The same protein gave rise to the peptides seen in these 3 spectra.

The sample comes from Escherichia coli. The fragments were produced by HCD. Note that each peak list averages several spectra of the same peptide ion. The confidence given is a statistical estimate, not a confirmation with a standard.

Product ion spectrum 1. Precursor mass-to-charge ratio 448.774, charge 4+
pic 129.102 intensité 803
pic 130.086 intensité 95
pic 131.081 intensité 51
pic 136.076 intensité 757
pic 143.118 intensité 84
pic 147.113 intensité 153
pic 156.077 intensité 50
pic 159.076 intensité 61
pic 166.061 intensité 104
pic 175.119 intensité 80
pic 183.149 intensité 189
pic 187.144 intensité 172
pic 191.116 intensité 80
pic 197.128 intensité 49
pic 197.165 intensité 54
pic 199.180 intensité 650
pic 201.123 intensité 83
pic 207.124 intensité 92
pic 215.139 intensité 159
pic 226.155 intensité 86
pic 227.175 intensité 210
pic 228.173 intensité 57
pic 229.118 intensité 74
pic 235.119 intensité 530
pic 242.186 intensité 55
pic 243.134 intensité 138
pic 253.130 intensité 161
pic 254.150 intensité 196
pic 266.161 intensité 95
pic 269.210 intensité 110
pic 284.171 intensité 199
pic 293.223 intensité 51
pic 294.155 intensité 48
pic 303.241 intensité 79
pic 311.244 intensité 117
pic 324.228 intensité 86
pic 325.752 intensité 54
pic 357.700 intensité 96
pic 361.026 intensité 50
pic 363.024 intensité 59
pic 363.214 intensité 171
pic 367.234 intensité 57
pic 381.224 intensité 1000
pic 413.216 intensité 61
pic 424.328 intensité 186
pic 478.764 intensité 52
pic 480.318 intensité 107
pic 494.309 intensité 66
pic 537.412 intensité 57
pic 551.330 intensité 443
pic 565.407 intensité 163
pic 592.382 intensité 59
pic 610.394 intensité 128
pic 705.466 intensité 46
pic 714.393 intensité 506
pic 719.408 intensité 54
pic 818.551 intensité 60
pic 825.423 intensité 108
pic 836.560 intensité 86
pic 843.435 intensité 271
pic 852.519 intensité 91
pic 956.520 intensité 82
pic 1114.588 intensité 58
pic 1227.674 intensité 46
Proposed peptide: LIKPLLGTLEYGLPHK (0.99)
Fragment annotation:
pic 129.102 intensité 803 y1-18
pic 130.086 intensité 95 y1-17
pic 131.081 intensité 51 int(GT-28)
pic 136.076 intensité 757 imm. Y
pic 143.118 intensité 84 unassigned
pic 147.113 intensité 153 y1
pic 156.077 intensité 50 unassigned
pic 159.076 intensité 61 int(GT)
pic 166.061 intensité 104 unassigned
pic 175.119 intensité 80 unassigned
pic 183.149 intensité 189 unassigned
pic 187.144 intensité 172 int(TL-28)
pic 191.116 intensité 80 y3(2+)
pic 197.128 intensité 49 int(TL-18)
pic 197.165 intensité 54 unassigned
pic 199.180 intensité 650 a2
pic 201.123 intensité 83 unassigned
pic 207.124 intensité 92 int(PH-28)
pic 215.139 intensité 159 int(TL)
pic 226.155 intensité 86 int(KP)
pic 227.175 intensité 210 b2
pic 228.173 intensité 57 unassigned
pic 229.118 intensité 74 unassigned
pic 235.119 intensité 530 int(PH)
pic 242.186 intensité 55 int(IK)
pic 243.134 intensité 138 int(LE)
pic 253.130 intensité 161 unassigned
pic 254.150 intensité 196 unassigned
pic 266.161 intensité 95 y2-18
pic 269.210 intensité 110 unassigned
pic 284.171 intensité 199 y2
pic 293.223 intensité 51 unassigned
pic 294.155 intensité 48 unassigned
pic 303.241 intensité 79 unassigned
pic 311.244 intensité 117 unassigned
pic 324.228 intensité 86 int(PLL)
pic 325.752 intensité 54 unassigned
pic 357.700 intensité 96 y6(2+)
pic 361.026 intensité 50 unassigned
pic 363.024 intensité 59 unassigned
pic 363.214 intensité 171 y3-18
pic 367.234 intensité 57 unassigned
pic 381.224 intensité 1000 y3
pic 413.216 intensité 61 y7-18(2+)
pic 424.328 intensité 186 unassigned
pic 478.764 intensité 52 y8(2+)
pic 480.318 intensité 107 unassigned
pic 494.309 intensité 66 y4
pic 537.412 intensité 57 a5
pic 551.330 intensité 443 y5
pic 565.407 intensité 163 b5
pic 592.382 intensité 59 unassigned
pic 610.394 intensité 128 unassigned
pic 705.466 intensité 46 unassigned
pic 714.393 intensité 506 y6
pic 719.408 intensité 54 y13(2+)
pic 818.551 intensité 60 b8-18
pic 825.423 intensité 108 y7-18
pic 836.560 intensité 86 b8
pic 843.435 intensité 271 y7
pic 852.519 intensité 91 unassigned
pic 956.520 intensité 82 y8
pic 1114.588 intensité 58 y10
pic 1227.674 intensité 46 y11

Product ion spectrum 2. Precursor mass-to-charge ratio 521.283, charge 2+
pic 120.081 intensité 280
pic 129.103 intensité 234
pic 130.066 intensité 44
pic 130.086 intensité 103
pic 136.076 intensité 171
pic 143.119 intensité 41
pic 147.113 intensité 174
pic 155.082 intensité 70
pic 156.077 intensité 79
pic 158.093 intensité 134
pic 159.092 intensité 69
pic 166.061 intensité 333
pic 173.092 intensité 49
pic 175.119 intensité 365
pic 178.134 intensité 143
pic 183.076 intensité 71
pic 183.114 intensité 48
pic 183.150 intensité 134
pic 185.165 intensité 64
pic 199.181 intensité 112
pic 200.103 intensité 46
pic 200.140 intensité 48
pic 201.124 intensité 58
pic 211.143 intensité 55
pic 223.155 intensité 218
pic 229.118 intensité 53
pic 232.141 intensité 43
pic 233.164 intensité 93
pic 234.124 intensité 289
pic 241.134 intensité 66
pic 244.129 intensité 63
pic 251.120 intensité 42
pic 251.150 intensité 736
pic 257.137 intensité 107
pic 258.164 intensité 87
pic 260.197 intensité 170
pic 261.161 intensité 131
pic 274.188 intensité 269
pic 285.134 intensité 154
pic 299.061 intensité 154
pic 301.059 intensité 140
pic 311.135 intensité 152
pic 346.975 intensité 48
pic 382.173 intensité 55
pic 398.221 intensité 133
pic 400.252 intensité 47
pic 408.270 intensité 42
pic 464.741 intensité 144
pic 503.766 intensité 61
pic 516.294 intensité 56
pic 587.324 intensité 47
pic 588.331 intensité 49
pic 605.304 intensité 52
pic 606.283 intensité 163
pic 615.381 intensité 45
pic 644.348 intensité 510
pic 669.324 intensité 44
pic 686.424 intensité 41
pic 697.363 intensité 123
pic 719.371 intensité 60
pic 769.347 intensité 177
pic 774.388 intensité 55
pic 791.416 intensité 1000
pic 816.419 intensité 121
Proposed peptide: LHFGAGNIGR (0.99)
Fragment annotation:
pic 120.081 intensité 280 imm. F
pic 129.103 intensité 234 unassigned
pic 130.066 intensité 44 unassigned
pic 130.086 intensité 103 unassigned
pic 136.076 intensité 171 unassigned
pic 143.119 intensité 41 unassigned
pic 147.113 intensité 174 unassigned
pic 155.082 intensité 70 unassigned
pic 156.077 intensité 79 unassigned
pic 158.093 intensité 134 y1-17
pic 159.092 intensité 69 unassigned
pic 166.061 intensité 333 unassigned
pic 173.092 intensité 49 unassigned
pic 175.119 intensité 365 y1
pic 178.134 intensité 143 unassigned
pic 183.076 intensité 71 unassigned
pic 183.114 intensité 48 unassigned
pic 183.150 intensité 134 unassigned
pic 185.165 intensité 64 unassigned
pic 199.181 intensité 112 unassigned
pic 200.103 intensité 46 unassigned
pic 200.140 intensité 48 unassigned
pic 201.124 intensité 58 unassigned
pic 211.143 intensité 55 unassigned
pic 223.155 intensité 218 a2
pic 229.118 intensité 53 unassigned
pic 232.141 intensité 43 y2
pic 233.164 intensité 93 unassigned
pic 234.124 intensité 289 unassigned
pic 241.134 intensité 66 unassigned
pic 244.129 intensité 63 unassigned
pic 251.120 intensité 42 unassigned
pic 251.150 intensité 736 b2
pic 257.137 intensité 107 int(HF-28)
pic 258.164 intensité 87 unassigned
pic 260.197 intensité 170 unassigned
pic 261.161 intensité 131 unassigned
pic 274.188 intensité 269 unassigned
pic 285.134 intensité 154 int(HF)
pic 299.061 intensité 154 unassigned
pic 301.059 intensité 140 unassigned
pic 311.135 intensité 152 unassigned
pic 346.975 intensité 48 unassigned
pic 382.173 intensité 55 unassigned
pic 398.221 intensité 133 b3
pic 400.252 intensité 47 unassigned
pic 408.270 intensité 42 unassigned
pic 464.741 intensité 144 y9(2+)
pic 503.766 intensité 61 unassigned
pic 516.294 intensité 56 y5
pic 587.324 intensité 47 y6
pic 588.331 intensité 49 unassigned
pic 605.304 intensité 52 unassigned
pic 606.283 intensité 163 unassigned
pic 615.381 intensité 45 unassigned
pic 644.348 intensité 510 y7
pic 669.324 intensité 44 unassigned
pic 686.424 intensité 41 unassigned
pic 697.363 intensité 123 unassigned
pic 719.371 intensité 60 unassigned
pic 769.347 intensité 177 unassigned
pic 774.388 intensité 55 y8-17
pic 791.416 intensité 1000 y8
pic 816.419 intensité 121 unassigned

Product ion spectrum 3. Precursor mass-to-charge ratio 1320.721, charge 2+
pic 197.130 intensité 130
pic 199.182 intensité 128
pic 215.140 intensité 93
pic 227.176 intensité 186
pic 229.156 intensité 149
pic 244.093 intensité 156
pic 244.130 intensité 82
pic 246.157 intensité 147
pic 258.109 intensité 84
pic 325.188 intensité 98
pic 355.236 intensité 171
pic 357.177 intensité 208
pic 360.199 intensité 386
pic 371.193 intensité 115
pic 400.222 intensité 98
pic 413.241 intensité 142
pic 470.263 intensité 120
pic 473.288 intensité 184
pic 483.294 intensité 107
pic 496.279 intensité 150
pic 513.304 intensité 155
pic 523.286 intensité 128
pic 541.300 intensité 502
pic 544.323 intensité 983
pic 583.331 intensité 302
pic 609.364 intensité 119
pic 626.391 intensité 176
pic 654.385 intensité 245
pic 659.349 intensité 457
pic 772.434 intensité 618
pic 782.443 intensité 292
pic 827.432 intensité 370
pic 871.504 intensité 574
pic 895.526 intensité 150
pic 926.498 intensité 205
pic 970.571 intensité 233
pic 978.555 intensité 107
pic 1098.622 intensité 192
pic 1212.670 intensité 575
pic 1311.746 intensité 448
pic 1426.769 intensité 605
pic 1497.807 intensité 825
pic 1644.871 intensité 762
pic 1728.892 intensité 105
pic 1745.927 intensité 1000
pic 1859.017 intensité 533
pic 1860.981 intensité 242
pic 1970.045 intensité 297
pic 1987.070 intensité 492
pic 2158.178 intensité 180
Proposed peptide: LLADAGIQLTFADVNQVVLDALNAR (0.99)
Fragment annotation:
pic 197.130 intensité 130 int(LT-18)
pic 199.182 intensité 128 a2
pic 215.140 intensité 93 int(LT)
pic 227.176 intensité 186 b2
pic 229.156 intensité 149 unassigned
pic 244.093 intensité 156 int(DAG)
pic 244.130 intensité 82 unassigned
pic 246.157 intensité 147 y2
pic 258.109 intensité 84 int(ADA)
pic 325.188 intensité 98 unassigned
pic 355.236 intensité 171 int(IQL)
pic 357.177 intensité 208 int(DAGI)
pic 360.199 intensité 386 y3
pic 371.193 intensité 115 int(LADA)
pic 400.222 intensité 98 unassigned
pic 413.241 intensité 142 b4
pic 470.263 intensité 120 unassigned
pic 473.288 intensité 184 y4
pic 483.294 intensité 107 unassigned
pic 496.279 intensité 150 unassigned
pic 513.304 intensité 155 a6
pic 523.286 intensité 128 b6-18
pic 541.300 intensité 502 b6
pic 544.323 intensité 983 y5
pic 583.331 intensité 302 unassigned
pic 609.364 intensité 119 unassigned
pic 626.391 intensité 176 a7
pic 654.385 intensité 245 b7
pic 659.349 intensité 457 y6
pic 772.434 intensité 618 y7
pic 782.443 intensité 292 b8
pic 827.432 intensité 370 unassigned
pic 871.504 intensité 574 y8
pic 895.526 intensité 150 b9
pic 926.498 intensité 205 unassigned
pic 970.571 intensité 233 y9
pic 978.555 intensité 107 unassigned
pic 1098.622 intensité 192 y10
pic 1212.670 intensité 575 y11
pic 1311.746 intensité 448 y12
pic 1426.769 intensité 605 y13
pic 1497.807 intensité 825 y14
pic 1644.871 intensité 762 y15
pic 1728.892 intensité 105 y16-17
pic 1745.927 intensité 1000 y16
pic 1859.017 intensité 533 y17
pic 1860.981 intensité 242 unassigned
pic 1970.045 intensité 297 y18-17
pic 1987.070 intensité 492 y18
pic 2158.178 intensité 180 unassigned

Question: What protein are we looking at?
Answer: Mannitol-1-phosphate 5-dehydrogenase (mtlD, P09424).

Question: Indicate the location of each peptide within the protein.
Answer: LHFGAGNIGR (4-13), LLADAGIQLTFADVNQVVLDALNAR (19-43), LIKPLLGTLEYGLPHK (307-322).

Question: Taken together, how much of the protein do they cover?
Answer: The sequence coverage is 51 of 382 residues, equal to 13%.